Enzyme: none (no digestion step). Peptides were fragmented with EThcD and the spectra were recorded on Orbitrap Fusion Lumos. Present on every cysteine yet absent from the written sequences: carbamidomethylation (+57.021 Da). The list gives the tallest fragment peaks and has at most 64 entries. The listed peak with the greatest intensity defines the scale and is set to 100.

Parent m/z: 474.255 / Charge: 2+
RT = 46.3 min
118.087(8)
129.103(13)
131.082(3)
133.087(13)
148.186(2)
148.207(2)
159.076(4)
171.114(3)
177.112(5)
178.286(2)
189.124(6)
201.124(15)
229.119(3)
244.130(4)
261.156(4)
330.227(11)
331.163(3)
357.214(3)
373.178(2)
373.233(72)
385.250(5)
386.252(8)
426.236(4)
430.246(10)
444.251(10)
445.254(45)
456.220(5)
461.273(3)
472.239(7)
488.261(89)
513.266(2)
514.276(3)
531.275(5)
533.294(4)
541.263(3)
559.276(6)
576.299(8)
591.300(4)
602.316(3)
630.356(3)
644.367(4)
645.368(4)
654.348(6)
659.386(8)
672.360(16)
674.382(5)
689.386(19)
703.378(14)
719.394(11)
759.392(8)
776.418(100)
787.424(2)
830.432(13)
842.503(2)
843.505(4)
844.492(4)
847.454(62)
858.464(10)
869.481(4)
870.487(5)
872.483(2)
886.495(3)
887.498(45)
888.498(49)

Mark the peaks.
118.09 [y1]; 189.12 [y2]; 591.30 [y6]; 719.39 [y7]; 703.38 [z7]; 229.12 [b2]; 357.21 [b3]; 472.24 [b4]; 559.28 [b5]; 672.36 [b6]; 759.39 [b7]; 830.43 [b8]; 576.30 [c5]; 689.39 [c6]; 776.42 [c7]; 847.45 [c8]; 171.11 [y2-H2O]; 541.26 [b5-H2O]; 654.35 [b6-H2O]; 373.23 [c3-H]; 488.26 [c4-H]; 201.12 [a2]; 531.28 [a5]; 644.37 [a6]; 331.16 [int(KDS)]

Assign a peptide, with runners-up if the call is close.
DIKDSISAV
Assignment confidence: near certain, 99%
Competing matches: nothing close

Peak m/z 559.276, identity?
m/z 559.276 represents b5, namely the first 5 residues (DIKDS), charge 1+.

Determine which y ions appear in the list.
y1, y2, y6 and y7.

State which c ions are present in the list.
c5, c6, c7 and c8.